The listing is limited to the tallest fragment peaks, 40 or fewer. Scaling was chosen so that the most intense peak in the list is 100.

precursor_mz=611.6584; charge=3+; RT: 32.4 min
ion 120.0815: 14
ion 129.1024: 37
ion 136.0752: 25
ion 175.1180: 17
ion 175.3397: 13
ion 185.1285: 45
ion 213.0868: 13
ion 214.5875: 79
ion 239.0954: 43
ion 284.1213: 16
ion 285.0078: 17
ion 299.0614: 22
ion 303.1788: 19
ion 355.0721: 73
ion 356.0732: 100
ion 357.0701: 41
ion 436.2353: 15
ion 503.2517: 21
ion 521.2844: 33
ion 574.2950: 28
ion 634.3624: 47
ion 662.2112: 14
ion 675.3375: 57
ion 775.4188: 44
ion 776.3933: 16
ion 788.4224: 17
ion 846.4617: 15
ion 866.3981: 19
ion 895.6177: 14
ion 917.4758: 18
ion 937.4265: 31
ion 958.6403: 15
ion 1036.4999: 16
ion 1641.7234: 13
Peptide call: AAAAHVLPDAQLTAAEQR
Certainty: 0.99
PTMs: none
Elemental formula: C78H129N25O26
Calculated monoisotopic mass: 1831.9541 Da
Error: -0.4 ppm
Intensity explained: 29%
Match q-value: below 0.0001
Taxon: Mycobacterium tuberculosis
Observed mass: 1831.953 Da
Residues whose order the peaks leave open: A1-V6, P8-D9, A15-E16
Peak annotations: y1 = 175.1180; PDA internal = 284.1213; y2 = 303.1788; y4 = 503.2517; b6 = 521.2844; y5 = 574.2950; b7 = 634.3624; y6 = 675.3375; y7 = 788.4224; b9 = 846.4617; b10 = 917.4758

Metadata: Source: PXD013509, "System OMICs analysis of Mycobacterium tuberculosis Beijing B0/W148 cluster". Species sampled: Mycobacterium tuberculosis. Proteogenomic and multi-omics characterisation of Mycobacterium tuberculosis strain RUS_B0, a representative of the Beijing B0/W148 cluster, compared with reference strain H37Rv. Label-free proteomics of cultured cells was combined with genome and RNA-seq data to find expression differences, correct gene start sites and identify new genes; the H37Rv proteome came from a separate dataset. The sample: material: cells; medium: Middlebrook 7H9 with OADC; extract: whole-cell lysate, in-gel trypsin digest. The protease here was trypsin. Mass spectrometer: Q Exactive.